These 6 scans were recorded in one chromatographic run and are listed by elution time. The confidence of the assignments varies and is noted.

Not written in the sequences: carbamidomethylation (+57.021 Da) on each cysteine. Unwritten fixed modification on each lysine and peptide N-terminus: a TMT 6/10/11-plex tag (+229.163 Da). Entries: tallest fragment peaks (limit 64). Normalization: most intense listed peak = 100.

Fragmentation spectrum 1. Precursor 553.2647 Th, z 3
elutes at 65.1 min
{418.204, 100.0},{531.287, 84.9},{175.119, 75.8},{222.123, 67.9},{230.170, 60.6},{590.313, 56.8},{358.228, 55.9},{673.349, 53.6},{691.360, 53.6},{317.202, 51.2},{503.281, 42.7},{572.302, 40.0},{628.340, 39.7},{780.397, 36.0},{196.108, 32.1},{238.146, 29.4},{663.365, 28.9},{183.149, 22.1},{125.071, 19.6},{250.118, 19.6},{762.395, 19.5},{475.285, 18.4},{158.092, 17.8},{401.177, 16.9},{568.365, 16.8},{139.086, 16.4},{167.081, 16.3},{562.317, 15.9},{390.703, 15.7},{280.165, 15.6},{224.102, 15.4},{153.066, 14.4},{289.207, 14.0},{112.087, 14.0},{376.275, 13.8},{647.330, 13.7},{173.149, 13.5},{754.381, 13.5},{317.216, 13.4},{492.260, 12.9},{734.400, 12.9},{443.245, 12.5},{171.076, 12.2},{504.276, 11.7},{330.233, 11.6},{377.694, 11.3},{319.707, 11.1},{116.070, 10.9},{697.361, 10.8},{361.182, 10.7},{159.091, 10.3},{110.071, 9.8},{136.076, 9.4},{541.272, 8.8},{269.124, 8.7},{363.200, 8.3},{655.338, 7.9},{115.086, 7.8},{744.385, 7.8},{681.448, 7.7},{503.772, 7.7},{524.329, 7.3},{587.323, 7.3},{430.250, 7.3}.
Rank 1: SWSTATS(ph)PLGGER - 95%
Formula: C65[13C]4H110N18[15N]O26P | Species: Homo sapiens
Explained peaks:
{418.204, 100.0} y4+,{531.287, 84.9} y5+,{175.119, 75.8} y1+,{222.123, 67.9} ?,{230.170, 60.6} whole tag,{590.313, 56.8} b3+,{358.228, 55.9} ?,{673.349, 53.6} b4-H2O+,{691.360, 53.6} b4+,{317.202, 51.2} b1+,{503.281, 42.7} b2+,{572.302, 40.0} b3-H2O+,{628.340, 39.7} y6+,{780.397, 36.0} ?,{196.108, 32.1} ?,{238.146, 29.4} ?,{663.365, 28.9} a4+,{183.149, 22.1} ?,{125.071, 19.6} ?,{250.118, 19.6} ?,{762.395, 19.5} b5+,{475.285, 18.4} a2+,{158.092, 17.8} y1-NH3+,{401.177, 16.9} y4-NH3+,{568.365, 16.8} ?,{139.086, 16.4} ?,{167.081, 16.3} ?,{562.317, 15.9} a3+,{390.703, 15.7} ?,{280.165, 15.6} ?,{224.102, 15.4} ?,{153.066, 14.4} ?,{289.207, 14.0} a1+,{112.087, 14.0} immonium R-NH3,{376.275, 13.8} ?,{647.330, 13.7} ?,{173.149, 13.5} ?,{754.381, 13.5} ?,{317.216, 13.4} ?,{492.260, 12.9} ?,{734.400, 12.9} a5+,{443.245, 12.5} ?,{171.076, 12.2} ?,{504.276, 11.7} ?,{330.233, 11.6} ?,{377.694, 11.3} ?,{319.707, 11.1} ?,{116.070, 10.9} ?,{697.361, 10.8} y7-H3PO4+,{361.182, 10.7} y3+,{159.091, 10.3} immonium W,{110.071, 9.8} ?,{136.076, 9.4} ?,{541.272, 8.8} ?,{269.124, 8.7} ?,{363.200, 8.3} ?,{655.338, 7.9} ?,{115.086, 7.8} ?,{744.385, 7.8} b5-H2O+,{681.448, 7.7} ?,{503.772, 7.7} ?,{524.329, 7.3} ?,{587.323, 7.3} ?,{430.250, 7.3} ?.

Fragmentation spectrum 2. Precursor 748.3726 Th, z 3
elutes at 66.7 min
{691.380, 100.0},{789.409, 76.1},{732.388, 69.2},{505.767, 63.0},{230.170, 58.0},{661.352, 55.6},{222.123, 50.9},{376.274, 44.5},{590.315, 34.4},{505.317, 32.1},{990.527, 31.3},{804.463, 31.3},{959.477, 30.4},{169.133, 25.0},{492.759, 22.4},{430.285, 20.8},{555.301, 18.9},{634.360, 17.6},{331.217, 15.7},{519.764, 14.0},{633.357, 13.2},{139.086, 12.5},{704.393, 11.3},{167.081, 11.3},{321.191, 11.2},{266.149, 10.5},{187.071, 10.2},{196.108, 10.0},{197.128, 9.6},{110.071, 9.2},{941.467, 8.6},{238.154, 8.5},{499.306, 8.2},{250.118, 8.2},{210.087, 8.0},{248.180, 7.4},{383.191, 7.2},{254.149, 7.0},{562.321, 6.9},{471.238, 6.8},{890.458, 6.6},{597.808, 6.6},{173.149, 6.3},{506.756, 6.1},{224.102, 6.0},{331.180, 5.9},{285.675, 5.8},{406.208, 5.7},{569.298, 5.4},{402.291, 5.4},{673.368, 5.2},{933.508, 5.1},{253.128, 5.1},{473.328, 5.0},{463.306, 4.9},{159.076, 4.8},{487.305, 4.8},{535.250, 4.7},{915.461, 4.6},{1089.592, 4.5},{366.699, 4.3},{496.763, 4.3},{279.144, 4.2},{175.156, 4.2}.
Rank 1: TVCAAGTS(ph)PVGEIGEEK - 98%
Formula: C86[13C]8H158N21[15N]2O35PS | Species: Homo sapiens | Specificity: one end was not made by the enzyme
Explained peaks:
{691.380, 100.0} y4+,{789.409, 76.1} b6+,{732.388, 69.2} b5+,{505.767, 63.0} ?,{230.170, 58.0} whole tag,{661.352, 55.6} b4+,{222.123, 50.9} ?,{376.274, 44.5} y1+,{590.315, 34.4} b3+,{505.317, 32.1} y2+,{990.527, 31.3} y7+,{804.463, 31.3} y5+,{959.477, 30.4} b8-H3PO4+,{169.133, 25.0} internal-PV-CO,{492.759, 22.4} ?,{430.285, 20.8} b2+,{555.301, 18.9} ?,{634.360, 17.6} y3+,{331.217, 15.7} b1+,{519.764, 14.0} ?,{633.357, 13.2} a4+,{139.086, 12.5} ?,{704.393, 11.3} a5+,{167.081, 11.3} ?,{321.191, 11.2} ?,{266.149, 10.5} ?,{187.071, 10.2} internal-GE,{196.108, 10.0} ?,{197.128, 9.6} internal-PV,{110.071, 9.2} ?,{941.467, 8.6} ?,{238.154, 8.5} ?,{499.306, 8.2} ?,{250.118, 8.2} ?,{210.087, 8.0} ?,{248.180, 7.4} ?,{383.191, 7.2} internal-PVGE,{254.149, 7.0} internal-PVG,{562.321, 6.9} a3+,{471.238, 6.8} ?,{890.458, 6.6} b7+,{597.808, 6.6} ?,{173.149, 6.3} ?,{506.756, 6.1} ?,{224.102, 6.0} ?,{331.180, 5.9} ?,{285.675, 5.8} ?,{406.208, 5.7} ?,{569.298, 5.4} ?,{402.291, 5.4} a2+,{673.368, 5.2} y4-H2O+,{933.508, 5.1} y6+,{253.128, 5.1} ?,{473.328, 5.0} ?,{463.306, 4.9} ?,{159.076, 4.8} internal-GT,{487.305, 4.8} y2-H2O+,{535.250, 4.7} ?,{915.461, 4.6} ?,{1089.592, 4.5} y8+,{366.699, 4.3} ?,{496.763, 4.3} ?,{279.144, 4.2} ?,{175.156, 4.2} ?.

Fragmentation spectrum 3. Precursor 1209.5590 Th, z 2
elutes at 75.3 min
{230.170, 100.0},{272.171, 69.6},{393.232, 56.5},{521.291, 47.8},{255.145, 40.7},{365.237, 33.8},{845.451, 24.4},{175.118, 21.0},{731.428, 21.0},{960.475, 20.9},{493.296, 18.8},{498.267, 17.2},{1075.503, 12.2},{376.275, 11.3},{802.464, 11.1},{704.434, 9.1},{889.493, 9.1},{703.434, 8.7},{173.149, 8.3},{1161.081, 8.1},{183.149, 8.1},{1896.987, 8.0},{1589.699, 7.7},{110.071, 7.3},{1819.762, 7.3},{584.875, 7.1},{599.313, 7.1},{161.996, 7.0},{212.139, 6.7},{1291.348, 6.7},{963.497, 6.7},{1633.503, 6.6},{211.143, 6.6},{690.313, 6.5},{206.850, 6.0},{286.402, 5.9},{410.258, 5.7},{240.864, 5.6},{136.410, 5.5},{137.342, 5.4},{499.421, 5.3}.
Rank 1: YQPLAST(ph)ASDN(deam)DFVTPEPR - 90%
Formula: C100[13C]4H158N24[15N]O39P | Species: Homo sapiens
Explained peaks:
{230.170, 100.0} whole tag,{272.171, 69.6} y2+,{393.232, 56.5} b1+,{521.291, 47.8} b2+,{255.145, 40.7} y2-NH3+,{365.237, 33.8} a1+,{845.451, 24.4} y7+,{175.118, 21.0} y1+,{731.428, 21.0} b4+,{960.475, 20.9} y8+,{493.296, 18.8} a2+,{498.267, 17.2} y4+,{1075.503, 12.2} y9+,{376.275, 11.3} ?,{802.464, 11.1} b5+,{704.434, 9.1} ?,{889.493, 9.1} b6+,{703.434, 8.7} a4+,{173.149, 8.3} ?,{1161.081, 8.1} ?,{183.149, 8.1} internal-PL-CO,{1896.987, 8.0} ?,{1589.699, 7.7} y15-H3PO4+,{110.071, 7.3} ?,{1819.762, 7.3} ?,{584.875, 7.1} ?,{599.313, 7.1} y5+,{161.996, 7.0} ?,{212.139, 6.7} ?,{1291.348, 6.7} ?,{963.497, 6.7} ?,{1633.503, 6.6} ?,{211.143, 6.6} internal-PL,{690.313, 6.5} ?,{206.850, 6.0} ?,{286.402, 5.9} ?,{410.258, 5.7} ?,{240.864, 5.6} ?,{136.410, 5.5} ?,{137.342, 5.4} ?,{499.421, 5.3} ?.

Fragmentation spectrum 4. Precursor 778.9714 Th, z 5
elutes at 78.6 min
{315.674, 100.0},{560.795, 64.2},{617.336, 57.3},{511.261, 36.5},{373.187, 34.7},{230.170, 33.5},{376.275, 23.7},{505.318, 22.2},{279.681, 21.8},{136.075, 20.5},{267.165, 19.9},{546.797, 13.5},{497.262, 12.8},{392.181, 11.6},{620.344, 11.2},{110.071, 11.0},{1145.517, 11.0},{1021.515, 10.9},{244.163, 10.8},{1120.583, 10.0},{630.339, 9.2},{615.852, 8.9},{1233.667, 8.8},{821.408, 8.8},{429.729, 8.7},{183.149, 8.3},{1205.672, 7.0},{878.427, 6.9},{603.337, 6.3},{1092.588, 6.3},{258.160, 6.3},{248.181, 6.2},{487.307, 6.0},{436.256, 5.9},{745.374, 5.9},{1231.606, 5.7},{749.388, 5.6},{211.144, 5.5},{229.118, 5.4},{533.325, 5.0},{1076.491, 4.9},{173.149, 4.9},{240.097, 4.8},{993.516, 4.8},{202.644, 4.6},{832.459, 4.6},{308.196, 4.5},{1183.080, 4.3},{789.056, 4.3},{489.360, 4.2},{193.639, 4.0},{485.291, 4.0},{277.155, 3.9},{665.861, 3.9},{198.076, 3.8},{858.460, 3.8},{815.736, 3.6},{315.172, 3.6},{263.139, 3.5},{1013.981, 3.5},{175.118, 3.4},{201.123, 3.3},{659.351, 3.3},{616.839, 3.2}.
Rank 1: REN(deam)DLY(ph)VLPPLQEEEKHS(ph)SEEEDEK - 90%
Formula: C153[13C]12H261N36[15N]3O64P2 | Species: Homo sapiens
Explained peaks:
{315.674, 100.0} b3++,{560.795, 64.2} ?,{617.336, 57.3} ?,{511.261, 36.5} ?,{373.187, 34.7} b4++,{230.170, 33.5} whole tag,{376.275, 23.7} y1+,{505.318, 22.2} y2+,{279.681, 21.8} ?,{136.075, 20.5} immonium Y,{267.165, 19.9} ?,{546.797, 13.5} ?,{497.262, 12.8} ?,{392.181, 11.6} ?,{620.344, 11.2} y3+,{110.071, 11.0} immonium H,{1145.517, 11.0} ?,{1021.515, 10.9} ?,{244.163, 10.8} ?,{1120.583, 10.0} ?,{630.339, 9.2} b3+,{615.852, 8.9} ?,{1233.667, 8.8} ?,{821.408, 8.8} ?,{429.729, 8.7} b5++,{183.149, 8.3} ?,{1205.672, 7.0} ?,{878.427, 6.9} y5+,{603.337, 6.3} ?,{1092.588, 6.3} ?,{258.160, 6.3} b2++,{248.181, 6.2} ?,{487.307, 6.0} y2-H2O+,{436.256, 5.9} internal-PPLQ,{745.374, 5.9} b4+,{1231.606, 5.7} ?,{749.388, 5.6} y4+,{211.144, 5.5} ?,{229.118, 5.4} ?,{533.325, 5.0} ?,{1076.491, 4.9} y7-H2O+,{173.149, 4.9} ?,{240.097, 4.8} ?,{993.516, 4.8} ?,{202.644, 4.6} ?,{832.459, 4.6} ?,{308.196, 4.5} internal-LPP,{1183.080, 4.3} ?,{789.056, 4.3} ?,{489.360, 4.2} ?,{193.639, 4.0} b1++,{485.291, 4.0} ?,{277.155, 3.9} ?,{665.861, 3.9} ?,{198.076, 3.8} ?,{858.460, 3.8} ?,{815.736, 3.6} ?,{315.172, 3.6} ?,{263.139, 3.5} ?,{1013.981, 3.5} ?,{175.118, 3.4} ?,{201.123, 3.3} ?,{659.351, 3.3} ?,{616.839, 3.2} ?.

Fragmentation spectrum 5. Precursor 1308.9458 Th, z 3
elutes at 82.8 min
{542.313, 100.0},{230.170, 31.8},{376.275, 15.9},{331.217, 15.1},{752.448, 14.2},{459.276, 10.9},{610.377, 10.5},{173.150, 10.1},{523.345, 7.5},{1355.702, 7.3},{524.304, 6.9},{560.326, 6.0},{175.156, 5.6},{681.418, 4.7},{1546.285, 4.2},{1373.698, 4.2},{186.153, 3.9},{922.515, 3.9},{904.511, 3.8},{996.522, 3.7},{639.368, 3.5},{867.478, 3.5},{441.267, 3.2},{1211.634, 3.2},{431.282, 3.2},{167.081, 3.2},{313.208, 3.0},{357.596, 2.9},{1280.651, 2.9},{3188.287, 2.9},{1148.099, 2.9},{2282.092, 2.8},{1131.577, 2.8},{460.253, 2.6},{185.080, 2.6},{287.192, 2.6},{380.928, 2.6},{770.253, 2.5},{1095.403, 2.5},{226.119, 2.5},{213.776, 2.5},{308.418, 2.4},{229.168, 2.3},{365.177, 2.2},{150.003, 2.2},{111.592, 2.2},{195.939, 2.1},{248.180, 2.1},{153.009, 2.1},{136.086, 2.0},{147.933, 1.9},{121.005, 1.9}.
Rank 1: TQTPPVS(ph)PAPQPTEERLPS(ph)S(ph)PVYEDAASFK - 35%; else TQTPPVS(ph)PAPQPT(ph)EERLPSS(ph)PVYEDAASFK - 25%; else TQT(ph)PPVSPAPQPTEERLPS(ph)S(ph)PVYEDAASFK - 10%; else TQT(ph)PPVSPAPQPT(ph)EERLPSS(ph)PVYEDAASFK - 5%; else something unlisted - 25%
Explained peaks (top candidate):
{542.313, 100.0} b3-H2O+,{230.170, 31.8} whole tag,{376.275, 15.9} y1+,{331.217, 15.1} b1+,{752.448, 14.2} y5+,{459.276, 10.9} b2+,{610.377, 10.5} y3+,{173.150, 10.1} ?,{523.345, 7.5} y2+,{1355.702, 7.3} y10+,{524.304, 6.9} ?,{560.326, 6.0} b3+,{175.156, 5.6} ?,{681.418, 4.7} y4+,{1546.285, 4.2} ?,{1373.698, 4.2} ?,{186.153, 3.9} ?,{922.515, 3.9} b7-H3PO4+,{904.511, 3.8} ?,{996.522, 3.7} y7+,{639.368, 3.5} b4-H2O+,{867.478, 3.5} y6+,{441.267, 3.2} b2-H2O+,{1211.634, 3.2} ?,{431.282, 3.2} a2+,{167.081, 3.2} ?,{313.208, 3.0} ?,{357.596, 2.9} ?,{1280.651, 2.9} ?,{3188.287, 2.9} ?,{1148.099, 2.9} ?,{2282.092, 2.8} ?,{1131.577, 2.8} ?,{460.253, 2.6} ?,{185.080, 2.6} ?,{287.192, 2.6} ?,{380.928, 2.6} ?,{770.253, 2.5} ?,{1095.403, 2.5} ?,{226.119, 2.5} internal-PQ,{213.776, 2.5} ?,{308.418, 2.4} ?,{229.168, 2.3} ?,{365.177, 2.2} ?,{150.003, 2.2} ?,{111.592, 2.2} ?,{195.939, 2.1} ?,{248.180, 2.1} ?,{153.009, 2.1} ?,{136.086, 2.0} ?,{147.933, 1.9} ?,{121.005, 1.9} ?.

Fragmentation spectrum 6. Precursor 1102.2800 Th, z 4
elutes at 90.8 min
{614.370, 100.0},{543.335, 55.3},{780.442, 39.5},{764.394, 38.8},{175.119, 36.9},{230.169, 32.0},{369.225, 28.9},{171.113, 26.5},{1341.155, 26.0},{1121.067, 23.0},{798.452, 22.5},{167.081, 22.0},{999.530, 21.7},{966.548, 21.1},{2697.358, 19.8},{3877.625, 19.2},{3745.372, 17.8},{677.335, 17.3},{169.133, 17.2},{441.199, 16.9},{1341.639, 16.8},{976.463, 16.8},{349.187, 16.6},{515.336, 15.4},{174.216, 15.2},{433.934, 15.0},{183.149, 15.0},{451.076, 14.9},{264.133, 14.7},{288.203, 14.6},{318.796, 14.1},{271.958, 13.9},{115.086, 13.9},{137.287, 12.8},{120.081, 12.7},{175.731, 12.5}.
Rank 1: LAEAPSPAPTPS(ph)PTPVEDLGPQTSTSPGRLS(ph)PDFAEELR via the M+2 peak - 10%; else LAEAPSPAPT(ph)PSPTPVEDLGPQTSTSPGRLS(ph)PDFAEELR via the M+2 peak - 10%; else LAEAPSPAPTPSPTPVEDLGPQTSTS(ph)PGRLS(ph)PDFAEELR via the M+2 peak - 5%; else LAEAPSPAPTPSPT(ph)PVEDLGPQTSTSPGRLS(ph)PDFAEELR via the M+2 peak - 5%; else something unlisted - 70%
Explained peaks (top candidate):
{614.370, 100.0} b4+,{543.335, 55.3} b3+,{780.442, 39.5} b6-H2O+,{764.394, 38.8} y6+,{175.119, 36.9} y1+,{230.169, 32.0} whole tag,{369.225, 28.9} ?,{171.113, 26.5} internal-LG,{1341.155, 26.0} ?,{1121.067, 23.0} ?,{798.452, 22.5} b6+,{167.081, 22.0} ?,{999.530, 21.7} ?,{966.548, 21.1} b8+,{2697.358, 19.8} ?,{3877.625, 19.2} ?,{3745.372, 17.8} ?,{677.335, 17.3} ?,{169.133, 17.2} ?,{441.199, 16.9} internal-PVED,{1341.639, 16.8} ?,{976.463, 16.8} y8+,{349.187, 16.6} ?,{515.336, 15.4} a3+,{174.216, 15.2} ?,{433.934, 15.0} ?,{183.149, 15.0} ?,{451.076, 14.9} ?,{264.133, 14.7} ?,{288.203, 14.6} y2+,{318.796, 14.1} ?,{271.958, 13.9} ?,{115.086, 13.9} ?,{137.287, 12.8} ?,{120.081, 12.7} immonium F,{175.731, 12.5} ?.

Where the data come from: Derived from Homo sapiens. Recorded for this sample: material: biliary tract cancer cells; strain: KKU-100; time: 15 min; extract: Fe(III)-IMAC phosphopeptide enrichment. The protease here was trypsin. The instrument was Q Exactive.